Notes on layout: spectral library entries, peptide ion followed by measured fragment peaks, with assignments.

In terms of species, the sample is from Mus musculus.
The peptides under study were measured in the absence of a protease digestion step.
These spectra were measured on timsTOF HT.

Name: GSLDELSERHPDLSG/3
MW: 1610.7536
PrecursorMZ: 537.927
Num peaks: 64
226.43 4
240.13 4 b3-H2O
354.39 6
375.96 4
377.95 4
379.39 6
395.19 12
398.54 8
402.90 4
422.98 4
432.46 5
443.25 5
478.23 5
483.24 6
488.24 17 y5
499.25 4 y9^2+
500.92 5
501.24 6
517.27 6
518.92 5 y14^3+
520.25 4
522.25 6
523.25 7
531.91 4
531.92 7 p-H2O^3+
532.59 7
534.78 4
540.24 19
540.75 17
549.27 4
555.78 5 y10^2+
582.79 4
596.79 32
596.80 5
597.28 5 b6-H2O
597.30 9
611.30 4 b11^2+
620.30 18 y11^2+
636.81 4
640.30 11
653.32 13
660.31 5 b12-NH3^2+
660.81 5
668.81 21 b12^2+
677.80 7
677.82 100 y12^2+
680.62 4
683.35 5
697.35 4
716.34 6 b13-H2O^2+
723.32 5
725.35 13 b13^2+
725.86 4
734.34 6
734.36 68 y13^2+
735.08 4
739.85 4
759.34 5
769.37 15 y14-NH3^2+
777.87 4 y14^2+
778.36 5 y14^2+ isotope
836.42 4
867.40 4
997.47 6 y9
P(correct): 99%

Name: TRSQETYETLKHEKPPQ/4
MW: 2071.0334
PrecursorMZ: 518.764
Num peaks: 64
231.12 15
232.13 11
244.13 24 y2
265.14 12
269.11 13
301.12 14
308.09 11
310.10 15
315.18 27
317.19 13 a3
320.65 11
341.18 85 y3
345.18 18 b3
362.21 27
368.19 23 y6^2+
395.20 19 KHE internal
396.21 26
468.88 13
473.16 15
473.25 98 b4
478.57 13
484.22 20
485.24 15
486.25 13
488.79 11 y8^2+
490.93 22 y12^3+
491.77 12
494.90 14
496.21 23
496.76 11
497.19 12
507.23 13
509.75 14
509.76 19
514.26 14 p-H2O^4+
515.05 12
523.29 13
525.77 14
531.29 13
532.93 12
536.48 11
539.30 61 y9^2+
539.81 62 y9^2+ isotope
574.29 26 a5
585.26 16 b5-NH3
594.82 33 y10-H2O^2+
602.29 100 b5
603.83 59 y10^2+
605.34 13
639.34 13
646.33 12
663.32 13
675.34 22 a6
685.33 40 b6-H2O
685.36 87 y11^2+
703.34 56 b6
712.33 13
720.84 14
727.38 17
735.38 49 y6
774.44 12
800.40 12 y13^2+
851.39 23
866.48 16
P(correct): 99%

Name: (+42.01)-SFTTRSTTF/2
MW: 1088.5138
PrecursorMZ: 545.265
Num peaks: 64
225.12 5
267.13 17 y2
277.12 4 b2
288.65 4
303.19 4
304.05 7
329.68 4
330.17 8
332.16 6
332.18 4
345.71 7
360.16 14 b3-H2O
367.24 4
378.17 6 b3
380.19 5
386.21 5
389.19 7
389.70 6
436.21 4
445.22 5
462.73 8 b8^2+
471.73 6 y8-H2O^2+
473.79 5
508.29 4
511.27 9
515.82 9
521.25 5
527.26 11
530.28 6
536.27 4 p-H2O^2+
536.28 4
536.76 9 p-NH3^2+
557.33 4
607.32 7 a5
611.32 35 y5
619.95 4
635.32 9 b5
648.33 5
666.33 6
676.35 6
694.35 9 y6-H2O
712.37 86 y6
722.35 7 b6
723.35 8
742.38 4
752.38 5
767.40 6
777.39 30
795.40 29 y7-H2O
796.41 6
805.38 8 b7-H2O
813.41 100 y7
815.41 6
823.39 39 b7
824.42 7
826.78 5
880.44 5
881.41 6
896.45 13 a8
906.44 8 b8-H2O
923.41 4
924.45 27 b8
942.47 5 y8-H2O
960.48 16 y8
P(correct): 99%